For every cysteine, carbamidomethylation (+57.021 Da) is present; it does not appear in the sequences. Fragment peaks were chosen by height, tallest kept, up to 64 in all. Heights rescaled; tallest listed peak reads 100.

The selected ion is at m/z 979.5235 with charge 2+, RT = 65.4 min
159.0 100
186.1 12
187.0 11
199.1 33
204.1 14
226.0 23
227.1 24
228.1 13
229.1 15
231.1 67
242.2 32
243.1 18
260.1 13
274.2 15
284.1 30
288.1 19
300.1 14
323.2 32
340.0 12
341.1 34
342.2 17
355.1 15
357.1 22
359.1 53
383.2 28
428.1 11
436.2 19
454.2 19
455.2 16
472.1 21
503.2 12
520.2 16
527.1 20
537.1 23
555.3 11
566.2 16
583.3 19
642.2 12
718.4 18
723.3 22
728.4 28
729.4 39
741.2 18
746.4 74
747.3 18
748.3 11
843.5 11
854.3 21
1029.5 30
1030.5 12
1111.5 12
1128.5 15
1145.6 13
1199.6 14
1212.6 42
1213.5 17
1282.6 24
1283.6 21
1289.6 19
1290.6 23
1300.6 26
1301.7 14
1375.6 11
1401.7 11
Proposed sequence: LLNNKYPDAVATWLKPD
Probability correct: 99%
Next best: none
Calculated mass: 1957.0309 Da
Precursor mass error: +0.8 ppm
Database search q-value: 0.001
Cleavage: one end was not made by the enzyme
Stretches of unproven order: N4-K5, D8-A9, P16-D17
Peak identities: immonium W (159.0), a2 (199.1), b2 (227.1), y2 (231.1), b3-H2O (323.2), b3 (341.1), y3 (359.1), y4 (472.1), a5 (555.3), b5-NH3 (566.2), b5 (583.3), a6 (718.4), b6-H2O (728.4), b6-NH3 (729.4), b6 (746.4), b6 isotope (747.3), b7 (843.5), b9 (1029.5), b9 isotope (1030.5), b10-NH3 (1111.5), b10 (1128.5), b11 (1199.6), y11 (1212.6), y11 isotope (1213.5), b12-H2O (1282.6), b12 (1300.6), b12 isotope (1301.7), y12 (1375.6)

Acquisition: For digestion, trypsin was used. How were the ions fragmented? By HCD. The fragment scans are low resolution (about ±0.5 m/z).